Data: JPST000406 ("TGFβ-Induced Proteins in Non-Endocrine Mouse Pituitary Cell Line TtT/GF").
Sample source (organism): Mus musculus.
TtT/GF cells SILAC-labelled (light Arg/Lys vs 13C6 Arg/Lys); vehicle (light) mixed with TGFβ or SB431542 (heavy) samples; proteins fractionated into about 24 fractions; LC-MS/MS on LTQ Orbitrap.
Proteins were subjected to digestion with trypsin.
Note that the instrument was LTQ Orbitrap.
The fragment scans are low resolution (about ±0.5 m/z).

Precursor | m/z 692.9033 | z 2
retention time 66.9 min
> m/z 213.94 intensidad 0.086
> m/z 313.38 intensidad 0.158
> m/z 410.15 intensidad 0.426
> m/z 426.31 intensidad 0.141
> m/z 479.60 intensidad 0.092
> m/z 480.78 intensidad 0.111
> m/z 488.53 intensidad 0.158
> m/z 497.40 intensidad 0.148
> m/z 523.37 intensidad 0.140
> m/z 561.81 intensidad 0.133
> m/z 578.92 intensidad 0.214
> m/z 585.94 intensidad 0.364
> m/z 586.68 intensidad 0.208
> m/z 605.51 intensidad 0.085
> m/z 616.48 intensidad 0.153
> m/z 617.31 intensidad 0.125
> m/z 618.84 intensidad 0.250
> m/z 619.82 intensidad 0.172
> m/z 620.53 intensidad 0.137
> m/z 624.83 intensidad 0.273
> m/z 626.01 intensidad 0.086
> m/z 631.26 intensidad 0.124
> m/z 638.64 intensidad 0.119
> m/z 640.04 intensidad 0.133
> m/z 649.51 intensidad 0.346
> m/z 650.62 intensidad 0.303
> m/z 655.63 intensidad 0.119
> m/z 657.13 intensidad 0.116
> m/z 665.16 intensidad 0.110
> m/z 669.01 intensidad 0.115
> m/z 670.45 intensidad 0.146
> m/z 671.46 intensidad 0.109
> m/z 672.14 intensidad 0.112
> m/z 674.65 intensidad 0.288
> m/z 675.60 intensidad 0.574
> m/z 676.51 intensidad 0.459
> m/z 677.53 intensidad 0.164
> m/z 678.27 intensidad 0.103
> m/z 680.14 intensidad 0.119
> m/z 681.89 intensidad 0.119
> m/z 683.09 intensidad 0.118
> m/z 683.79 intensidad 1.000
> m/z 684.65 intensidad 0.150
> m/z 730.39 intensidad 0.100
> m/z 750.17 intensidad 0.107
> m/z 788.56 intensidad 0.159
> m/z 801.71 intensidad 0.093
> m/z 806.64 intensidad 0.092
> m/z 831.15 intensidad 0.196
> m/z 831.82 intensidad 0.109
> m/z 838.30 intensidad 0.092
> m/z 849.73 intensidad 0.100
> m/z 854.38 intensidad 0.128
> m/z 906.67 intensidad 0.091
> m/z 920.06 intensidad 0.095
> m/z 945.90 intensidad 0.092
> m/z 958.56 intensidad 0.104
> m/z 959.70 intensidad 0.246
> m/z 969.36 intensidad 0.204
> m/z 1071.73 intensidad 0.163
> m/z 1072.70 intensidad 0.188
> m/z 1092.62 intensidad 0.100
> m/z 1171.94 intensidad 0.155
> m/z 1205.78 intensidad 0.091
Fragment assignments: y4 488.53, y6 730.39, y7 831.82, y8 959.70, y9 1072.70, y10 1171.94, y10++ 586.68, b3 313.38, b4 426.31, b6 655.63, prec-H2O++ 683.79
Assignment: NVVLQTLEGHLR(+6.02)
Chance of being right: 99%
Theoretical neutral mass: 1383.7930 Da
Precursor mass error: -0.7 ppm
Intensity explained: 23%
Backbone bonds with an ion: 6 of 11
Protein match: Flotillin-2 (Flot2, Q60634)
Precursor neutral mass: 1383.792 Da
Order not shown by the fragments: N1-V2, L7-E8, G9-R12